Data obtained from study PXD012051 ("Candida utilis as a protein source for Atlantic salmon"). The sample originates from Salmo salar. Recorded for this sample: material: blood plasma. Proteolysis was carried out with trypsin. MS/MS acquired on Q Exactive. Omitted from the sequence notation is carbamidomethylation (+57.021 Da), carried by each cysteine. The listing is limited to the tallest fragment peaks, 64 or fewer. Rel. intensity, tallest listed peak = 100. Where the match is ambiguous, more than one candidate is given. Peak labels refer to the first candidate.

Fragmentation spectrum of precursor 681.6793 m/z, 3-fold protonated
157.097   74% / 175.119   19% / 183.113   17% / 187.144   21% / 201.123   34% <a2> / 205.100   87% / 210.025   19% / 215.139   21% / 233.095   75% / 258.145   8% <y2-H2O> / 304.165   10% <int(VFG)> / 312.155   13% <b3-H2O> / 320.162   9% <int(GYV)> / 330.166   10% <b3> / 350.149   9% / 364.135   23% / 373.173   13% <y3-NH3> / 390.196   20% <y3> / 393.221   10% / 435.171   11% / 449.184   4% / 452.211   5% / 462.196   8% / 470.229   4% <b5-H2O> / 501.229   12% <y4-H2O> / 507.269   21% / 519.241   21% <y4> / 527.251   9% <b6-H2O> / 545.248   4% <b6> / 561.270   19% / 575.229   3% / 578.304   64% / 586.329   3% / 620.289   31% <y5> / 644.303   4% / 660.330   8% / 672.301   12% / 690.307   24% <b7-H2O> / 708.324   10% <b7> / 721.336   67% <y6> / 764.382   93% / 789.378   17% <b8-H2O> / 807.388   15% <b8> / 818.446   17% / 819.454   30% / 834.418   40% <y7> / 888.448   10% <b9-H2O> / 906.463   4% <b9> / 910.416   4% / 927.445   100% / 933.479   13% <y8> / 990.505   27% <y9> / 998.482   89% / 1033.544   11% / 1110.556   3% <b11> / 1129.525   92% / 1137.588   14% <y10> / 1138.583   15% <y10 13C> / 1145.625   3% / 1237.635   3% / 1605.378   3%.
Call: EVTGTGYVVFGVITTENEK - very high
Modifications: none
Calculated monoisotopic mass: 2042.0208 Da
Mass error: -2.3 ppm
Bond coverage: 12 of 18
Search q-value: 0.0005
Precursor neutral mass: 2042.016 Da
Order not fixed by the main ion series: E1-T3, G4-G6, N17-K19
Probably mixed in: TMMAYWANFAR (2+, m/z 681.31): y1 175.12, b2 233.10, b3 364.14, b4 435.17, y4 507.27, y5 578.30, y6 764.38, y7 927.45, y8 998.48, y9 1129.53